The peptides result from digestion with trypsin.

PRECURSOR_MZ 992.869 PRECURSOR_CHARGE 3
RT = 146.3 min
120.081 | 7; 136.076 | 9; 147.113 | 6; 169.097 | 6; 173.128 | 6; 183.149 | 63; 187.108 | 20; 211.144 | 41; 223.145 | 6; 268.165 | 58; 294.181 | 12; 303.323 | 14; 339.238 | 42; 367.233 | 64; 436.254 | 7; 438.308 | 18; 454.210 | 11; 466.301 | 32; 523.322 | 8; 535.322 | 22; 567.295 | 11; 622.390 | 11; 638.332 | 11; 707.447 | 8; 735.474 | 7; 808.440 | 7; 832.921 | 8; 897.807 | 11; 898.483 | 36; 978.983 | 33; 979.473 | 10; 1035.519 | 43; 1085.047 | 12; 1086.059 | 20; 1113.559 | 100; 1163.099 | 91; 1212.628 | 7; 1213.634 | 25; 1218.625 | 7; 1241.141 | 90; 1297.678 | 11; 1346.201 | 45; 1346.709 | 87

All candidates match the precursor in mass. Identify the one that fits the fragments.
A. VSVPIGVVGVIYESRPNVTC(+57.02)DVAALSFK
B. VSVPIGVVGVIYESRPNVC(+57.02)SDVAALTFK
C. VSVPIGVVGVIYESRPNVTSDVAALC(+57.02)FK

C.

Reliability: 99%
Ion assignments: y1 = 147.113, y2 = 294.181, y3 = 454.210, y4 = 567.295, y5 = 638.332, y7 = 808.440, y15 2+ = 832.921, y17 2+ = 978.983, y18 2+ = 1035.519, y19 2+ = 1085.047, y20 2+ = 1113.559, y21 2+ = 1163.099, y22 2+ = 1212.628, y23 2+ = 1241.141, y24 2+ = 1297.678, y25 2+ = 1346.201, y25 3+ = 897.807, b2 = 187.108, b2-H2O = 169.097, b3-H2O = 268.165, b6-H2O = 535.322, int PI-CO = 183.149, int PI = 211.144, int VPIG = 367.233, int PIGVV = 466.301, int PIGVVG = 523.322, Imm-F = 120.081, Imm-Y = 136.076, y25 2+ iso1 = 1346.709